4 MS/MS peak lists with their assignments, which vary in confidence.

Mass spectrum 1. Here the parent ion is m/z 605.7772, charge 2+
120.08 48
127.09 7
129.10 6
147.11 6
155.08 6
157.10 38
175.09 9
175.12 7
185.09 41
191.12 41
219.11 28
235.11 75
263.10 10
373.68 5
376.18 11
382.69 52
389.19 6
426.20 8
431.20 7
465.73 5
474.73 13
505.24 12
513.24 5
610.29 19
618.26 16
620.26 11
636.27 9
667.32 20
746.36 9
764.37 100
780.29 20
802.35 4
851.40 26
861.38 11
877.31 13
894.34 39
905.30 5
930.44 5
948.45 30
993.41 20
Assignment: DFPSPGPHGGDK 99%
Fragment annotation: 120.08 -> imm F; 127.09 -> int(PG-CO); 129.10 -> y1-H2O; 147.11 -> y1; 155.08 -> int(PG); 157.10 -> int(PS-CO); 185.09 -> int(PS); 235.11 -> a2; 263.10 -> b2; 373.68 -> y8-H2O++; 376.18 -> y4; 382.69 -> y8++; 389.19 -> int(PGPH); 426.20 -> y9++; 465.73 -> y10-H2O++; 474.73 -> y10++; 513.24 -> y5; 610.29 -> y6; 667.32 -> y7; 746.36 -> y8-H2O; 764.37 -> y8; 851.40 -> y9; 930.44 -> y10-H2O; 948.45 -> y10

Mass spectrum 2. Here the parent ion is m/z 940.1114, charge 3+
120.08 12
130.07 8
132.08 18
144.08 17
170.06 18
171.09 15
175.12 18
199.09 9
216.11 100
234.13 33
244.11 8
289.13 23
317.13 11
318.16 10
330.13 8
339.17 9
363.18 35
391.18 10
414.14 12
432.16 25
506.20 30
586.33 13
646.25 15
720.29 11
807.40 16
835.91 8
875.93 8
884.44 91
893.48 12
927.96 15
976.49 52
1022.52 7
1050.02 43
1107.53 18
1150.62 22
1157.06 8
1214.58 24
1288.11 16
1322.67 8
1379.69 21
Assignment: (+57.02)-WFDVDFPSPGPHGGDKETYNNIIR 80%
Fragment annotation: 120.08 -> imm F; 175.12 -> y1; 216.11 -> a1; 330.13 -> int(DVD); 339.17 -> int(PSPG); 363.18 -> a2; 391.18 -> b2; 506.20 -> b3; 720.29 -> b5; 807.40 -> y14++; 835.91 -> y15++; 875.93 -> y16-NH3++; 884.44 -> y16++; 893.48 -> y7; 927.96 -> y17++; 976.49 -> y18++; 1022.52 -> y8; 1050.02 -> y19++; 1107.53 -> y20++; 1150.62 -> y9; 1157.06 -> y21++; 1214.58 -> y22++; 1288.11 -> y23++; 1322.67 -> y11; 1379.69 -> y12

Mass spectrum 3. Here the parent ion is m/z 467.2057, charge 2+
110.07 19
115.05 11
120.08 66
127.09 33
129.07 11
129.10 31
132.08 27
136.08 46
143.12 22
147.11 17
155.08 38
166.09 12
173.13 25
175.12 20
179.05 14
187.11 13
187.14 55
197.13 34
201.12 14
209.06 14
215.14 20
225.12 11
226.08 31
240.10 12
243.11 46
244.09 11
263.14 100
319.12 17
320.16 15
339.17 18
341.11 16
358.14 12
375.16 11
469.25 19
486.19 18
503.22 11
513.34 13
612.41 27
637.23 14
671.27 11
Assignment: NQDQQGPF 99%
Fragment annotation: 120.08 -> imm F; 166.09 -> y1; 226.08 -> b2-NH3; 243.11 -> b2; 263.14 -> y2; 320.16 -> y3; 341.11 -> b3-NH3; 358.14 -> b3; 486.19 -> b4; 671.27 -> b6

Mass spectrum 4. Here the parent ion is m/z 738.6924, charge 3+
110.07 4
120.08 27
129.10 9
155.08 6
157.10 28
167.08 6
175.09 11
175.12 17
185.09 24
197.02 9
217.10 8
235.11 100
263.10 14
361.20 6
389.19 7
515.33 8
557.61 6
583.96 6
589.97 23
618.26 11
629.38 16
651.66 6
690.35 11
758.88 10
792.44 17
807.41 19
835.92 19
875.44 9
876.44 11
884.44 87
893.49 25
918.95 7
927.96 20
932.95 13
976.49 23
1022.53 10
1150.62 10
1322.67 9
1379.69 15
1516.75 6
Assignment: DFPSPGPHGGDKETYNNIIR 99%
Fragment annotation: 110.07 -> imm H; 120.08 -> imm F; 155.08 -> int(PG); 157.10 -> int(PS-CO); 167.08 -> int(PS-H2O); 175.12 -> y1; 185.09 -> int(PS); 235.11 -> a2; 263.10 -> b2; 389.19 -> int(PGPH); 515.33 -> y4; 629.38 -> y5; 690.35 -> y12++; 758.88 -> y13++; 792.44 -> y6; 807.41 -> y14++; 835.92 -> y15++; 875.44 -> y16-H2O++; 884.44 -> y16++; 893.49 -> y7; 918.95 -> y17-H2O++; 927.96 -> y17++; 976.49 -> y18++; 1022.53 -> y8; 1150.62 -> y9; 1322.67 -> y11; 1379.69 -> y12; 1516.75 -> y13

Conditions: The sample originates from Homo sapiens. The study asks whether elexacaftor/tezacaftor/ivacaftor (ETI) modulator therapy shifts the cystic fibrosis sputum proteome toward health. Sputum from people with cystic fibrosis was sampled before and after starting ETI and compared with sputum from healthy volunteers and with repeat samples from patients not eligible for ETI, using label-free proteomics. Sputum solubilised with DTT in PBS, centrifuged; RapiGest, iodoacetamide alkylation, trypsin digestion, Evotip C18 desalting; label-free nano-LC-MS/MS on Q Exactive HF, 35 min gradient, data-dependent top-16 HCD, positive mode. Protein cleavage by trypsin. The mass spectrometer was Q Exactive HF.